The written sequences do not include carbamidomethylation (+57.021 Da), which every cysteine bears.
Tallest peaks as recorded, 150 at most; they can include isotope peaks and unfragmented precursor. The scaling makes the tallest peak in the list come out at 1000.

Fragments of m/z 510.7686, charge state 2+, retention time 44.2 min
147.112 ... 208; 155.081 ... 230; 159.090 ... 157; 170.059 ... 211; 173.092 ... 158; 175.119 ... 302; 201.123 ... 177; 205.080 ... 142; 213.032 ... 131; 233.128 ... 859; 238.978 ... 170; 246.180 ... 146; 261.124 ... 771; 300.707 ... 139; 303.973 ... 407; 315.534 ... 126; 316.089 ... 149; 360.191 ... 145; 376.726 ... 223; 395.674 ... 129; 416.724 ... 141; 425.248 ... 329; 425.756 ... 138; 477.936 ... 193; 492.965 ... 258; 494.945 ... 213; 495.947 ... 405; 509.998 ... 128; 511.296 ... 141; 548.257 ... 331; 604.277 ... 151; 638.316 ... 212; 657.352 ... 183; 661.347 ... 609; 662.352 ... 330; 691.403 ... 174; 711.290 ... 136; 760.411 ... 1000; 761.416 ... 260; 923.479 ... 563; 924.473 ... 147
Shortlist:
1) PYVLNCVR: firm
Elemental formula: C45H73N13O12S; Intensity explained: 47%; Bond coverage: 5 of 7; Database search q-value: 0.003; Taxon: Danio rerio; Neutral mass: 1019.523 Da; Stretches of unproven order: N5-V7
Annotated peaks: y1 = 175.119 | y4 = 548.257 | y5 = 661.347 | y6 = 760.411 | y7 = 923.479 | b2 = 261.124 | b3 = 360.191 | a2 = 233.128 | y5 13C = 662.352 | y6 13C = 761.416

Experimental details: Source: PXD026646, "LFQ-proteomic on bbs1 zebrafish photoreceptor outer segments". The sample under study is from Danio rerio. Sample details: material: photoreceptor outer segments (retina); genotype: wild type sibling; time: adult, 5 months; extract: sucrose gradient enriched outer segments. The digesting enzyme was trypsin. Fragment spectra were generated by HCD and measured on Q Exactive HF.